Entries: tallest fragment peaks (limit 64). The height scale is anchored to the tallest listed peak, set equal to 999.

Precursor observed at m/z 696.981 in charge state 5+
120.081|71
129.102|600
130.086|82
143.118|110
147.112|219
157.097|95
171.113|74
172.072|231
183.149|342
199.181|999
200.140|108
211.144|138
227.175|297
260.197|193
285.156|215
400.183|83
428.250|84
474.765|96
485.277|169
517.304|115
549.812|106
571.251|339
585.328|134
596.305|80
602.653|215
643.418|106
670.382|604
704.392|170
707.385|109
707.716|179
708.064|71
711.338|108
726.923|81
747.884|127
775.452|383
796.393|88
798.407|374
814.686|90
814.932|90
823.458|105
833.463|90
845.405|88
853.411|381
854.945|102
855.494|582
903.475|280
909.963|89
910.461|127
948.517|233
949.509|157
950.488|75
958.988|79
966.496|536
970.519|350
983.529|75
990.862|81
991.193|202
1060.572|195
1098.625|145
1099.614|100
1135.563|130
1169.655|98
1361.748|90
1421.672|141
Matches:
1. IINGLDLEDKLHPGGPFDPLGLAKDPDQAAILK (prob. 0.90)
Chemical formula: C158H254N40O48; Intensity explained: 69%; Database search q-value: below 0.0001
Peak identities:
  120.081 immonium F
  129.102 y1-H2O
  130.086 y1-NH3
  143.118 int(GL-CO)
  147.112 y1
  171.113 int(GL)
  172.072 int(NG)
  183.149 int(PL-CO)
  199.181 a2
  200.140 int(AK)
  211.144 int(PL)
  227.175 b2
  260.197 y2
  285.156 int(ING)
  400.183 int(NGLD)
  428.250 y8^2
  517.304 y15^3
  549.812 y10^2
  571.251 int(PGGPFD)
  585.328 y11^2
  596.305 int(PDQAAI)
  643.418 y6
  670.382 y13^2
  707.385 y21^3
  707.716 y21^3 M+1
  726.923 y14^2
  775.452 y15^2
  833.463 y24^3
  855.494 y8
  966.496 b18^2
  970.519 y9
  983.529 y19^2
  990.862 y28^3
  991.193 y28^3 M+1
  1060.572 y21^2
  1098.625 y10
  1169.655 y11
  1361.748 b12

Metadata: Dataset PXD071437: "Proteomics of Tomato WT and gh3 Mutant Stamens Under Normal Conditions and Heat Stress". This one is from Solanum lycopersicum. Sample conditions: strain: Micro-Tom; material: stamens from 10 mm floral buds. Proteins were cut into peptides with trypsin. Instrument | Q Exactive.